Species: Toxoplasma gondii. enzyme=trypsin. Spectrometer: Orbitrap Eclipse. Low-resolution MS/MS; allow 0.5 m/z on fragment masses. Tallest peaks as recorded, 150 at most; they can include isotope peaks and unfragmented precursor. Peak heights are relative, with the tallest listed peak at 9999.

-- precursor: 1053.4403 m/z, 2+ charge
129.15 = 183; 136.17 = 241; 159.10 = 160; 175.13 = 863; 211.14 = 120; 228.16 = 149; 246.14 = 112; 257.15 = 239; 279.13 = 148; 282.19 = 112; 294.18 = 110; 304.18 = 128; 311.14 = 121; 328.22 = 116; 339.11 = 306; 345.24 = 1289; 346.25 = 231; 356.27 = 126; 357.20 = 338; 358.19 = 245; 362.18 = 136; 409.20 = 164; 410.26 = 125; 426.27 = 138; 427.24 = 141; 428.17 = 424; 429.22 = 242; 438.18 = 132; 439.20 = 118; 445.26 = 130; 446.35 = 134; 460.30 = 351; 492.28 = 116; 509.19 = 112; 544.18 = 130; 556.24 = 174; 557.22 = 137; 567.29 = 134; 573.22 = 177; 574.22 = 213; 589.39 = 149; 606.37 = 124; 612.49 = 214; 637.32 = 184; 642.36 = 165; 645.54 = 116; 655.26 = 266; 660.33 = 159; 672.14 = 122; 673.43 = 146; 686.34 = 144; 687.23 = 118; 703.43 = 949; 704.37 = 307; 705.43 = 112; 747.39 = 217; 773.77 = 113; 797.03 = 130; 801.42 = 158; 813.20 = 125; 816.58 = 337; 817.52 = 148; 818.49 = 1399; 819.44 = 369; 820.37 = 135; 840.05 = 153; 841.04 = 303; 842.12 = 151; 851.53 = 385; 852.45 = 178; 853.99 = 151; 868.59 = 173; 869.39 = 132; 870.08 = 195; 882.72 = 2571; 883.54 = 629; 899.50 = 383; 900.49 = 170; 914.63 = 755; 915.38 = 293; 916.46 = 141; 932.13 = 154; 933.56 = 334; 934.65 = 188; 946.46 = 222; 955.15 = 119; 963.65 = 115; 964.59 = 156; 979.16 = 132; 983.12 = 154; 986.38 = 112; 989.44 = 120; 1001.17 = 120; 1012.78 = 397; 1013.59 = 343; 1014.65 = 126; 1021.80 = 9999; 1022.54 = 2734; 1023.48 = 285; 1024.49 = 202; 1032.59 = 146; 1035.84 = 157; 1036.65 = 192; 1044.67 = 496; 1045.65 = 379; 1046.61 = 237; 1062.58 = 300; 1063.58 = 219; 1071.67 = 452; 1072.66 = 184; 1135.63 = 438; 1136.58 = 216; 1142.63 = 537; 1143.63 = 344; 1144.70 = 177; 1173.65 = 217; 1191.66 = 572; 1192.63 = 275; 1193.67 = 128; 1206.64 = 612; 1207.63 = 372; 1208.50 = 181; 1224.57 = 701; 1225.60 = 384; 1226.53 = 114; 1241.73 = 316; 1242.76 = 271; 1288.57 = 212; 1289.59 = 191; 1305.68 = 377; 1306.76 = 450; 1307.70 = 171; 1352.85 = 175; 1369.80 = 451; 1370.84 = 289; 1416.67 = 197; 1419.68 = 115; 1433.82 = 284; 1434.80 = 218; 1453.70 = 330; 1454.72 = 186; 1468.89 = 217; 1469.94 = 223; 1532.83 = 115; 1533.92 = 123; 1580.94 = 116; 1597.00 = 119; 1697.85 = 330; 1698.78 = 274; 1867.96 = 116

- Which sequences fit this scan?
  YDM(+15.99)ARFDEEDASAEDAVR, probability 99%

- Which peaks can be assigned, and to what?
  175.13: y1, 345.24: y3, 460.30: y4, 747.39: y7, 818.49: y8, 933.56: y9, 1062.58: y10, 1191.66: y11, 1306.76: y12, 1453.70: y13, 841.04: y15²⁺, 914.63: y16²⁺, 819.44: y8 13C, 934.65: y9 13C, 1063.58: y10 13C, 1192.63: y11 13C, 1307.70: y12 13C, 1454.72: y13 13C

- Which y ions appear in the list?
  y1, y3, y4, y7, y8, y9, y10, y11, y12, y13, y15 and y16.

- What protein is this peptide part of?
  CRAL/TRIO domain-containing protein (TGME49_297180, S8FEB8), residues 122 to 139.

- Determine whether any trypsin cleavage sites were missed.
  1, on the C-terminal side of R5.

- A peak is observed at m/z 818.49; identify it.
  m/z 818.49 is assigned as y8, that is, the last 8 residues (ASAEDAVR), charge 1+.